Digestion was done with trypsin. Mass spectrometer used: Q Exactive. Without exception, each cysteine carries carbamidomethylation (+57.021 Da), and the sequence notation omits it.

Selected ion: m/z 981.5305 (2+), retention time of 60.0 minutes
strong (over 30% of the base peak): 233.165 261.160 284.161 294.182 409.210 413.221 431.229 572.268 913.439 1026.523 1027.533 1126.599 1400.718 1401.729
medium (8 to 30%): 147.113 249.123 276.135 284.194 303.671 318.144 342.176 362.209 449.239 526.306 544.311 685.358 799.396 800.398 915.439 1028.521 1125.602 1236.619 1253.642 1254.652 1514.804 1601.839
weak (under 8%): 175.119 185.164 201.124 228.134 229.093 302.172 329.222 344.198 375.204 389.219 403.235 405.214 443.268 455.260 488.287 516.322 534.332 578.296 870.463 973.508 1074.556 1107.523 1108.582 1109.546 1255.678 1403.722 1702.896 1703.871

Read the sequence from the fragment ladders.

From precursor m/z 981.5305 and charge 2+, the neutral mass comes to 1961.046 Da.

y series, C-terminal residue first, counted from water plus a proton (19.018):
y1 147.113: +128.095 = K
y2 294.182: +147.069 = F
y3 409.210: +115.028 = D
y4 572.268: +163.058 = Y
y5 685.358: +113.090 = L/I
y6 799.396: +114.038 = N
y7 913.439: +114.043 = N
y8 1026.523: +113.084 = L/I
y9 1125.602: +99.079 = V
y10 1253.642: +128.040 = Q
y11 1400.718: +147.076 = F
Final y -> MH+: 561.34 = an open gap

b ions read from the N-terminal end; the starting point is a proton (1.007):
b2 261.160: +260.153 = a mass that would fit F + L/I
b3 362.209: +101.049 = T
b4 449.239: +87.030 = S

Between the cleavages of b 449.239 and y 1400.718, by the precursor mass: 113.10 = L/I

Sequence with mass gaps: [gap 260.153]TSLFQVLNNLYDFK. L is written for L/I.

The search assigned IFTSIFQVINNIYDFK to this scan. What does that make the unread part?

Gap 260.153 -> IF (260.152)
Total: 1961.030 Da calculated, 1961.046 Da from the precursor.

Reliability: very strong
Fragment assignments: y1 at 147.11, y2 at 294.18, y3 at 409.21, y4 at 572.27, y5 at 685.36, y6 at 799.40, y7 at 913.44, y8 at 1026.52, y9 at 1125.60, y10 at 1253.64, y11 at 1400.72, b2 at 261.16, b3 at 362.21, b4 at 449.24, y9-17 at 1108.58, y10-17 at 1236.62, b3-18 at 344.20, b4-18 at 431.23, b5-18 at 544.31, a2 at 233.17, internal SI at 201.12, internal QV at 228.13, internal NN at 229.09, internal FT at 249.12, internal FQ at 276.14, internal TSI-18 at 284.16, internal TSI at 302.17, internal INN at 342.18, internal FQV at 375.20, internal IFQ at 389.22, internal QVIN at 455.26, internal IFQV at 488.29, y8 M+1 at 1027.53